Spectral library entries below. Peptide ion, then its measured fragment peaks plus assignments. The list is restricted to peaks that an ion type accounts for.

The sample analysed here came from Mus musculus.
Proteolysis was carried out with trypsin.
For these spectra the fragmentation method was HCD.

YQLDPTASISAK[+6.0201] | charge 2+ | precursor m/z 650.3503
101.072: 3.3 "Imm-Q"
135.123: 7.0 "y1-18"
136.076: 100.0 "Imm-Y"
136.106: 2.1 "y1-17"
153.133: 8.5 "y1"
224.170: 3.1 "y2"
229.118: 2.0 "internal LD"
252.134: 2.4 "internal PTA-18"
270.147: 2.0 "internal PTA"
275.103: 14.0 "b2-17"
292.129: 31.1 "b2"
311.203: 12.0 "y3"
357.180: 7.2 "internal QLD"
424.286: 2.3 "y4"
511.319: 4.1 "y5"
582.361: 2.3 "y6"
780.462: 21.7 "y8"
895.479: 2.4 "y9"
1008.558: 4.1 "y10"
Estimated confidence: 0.99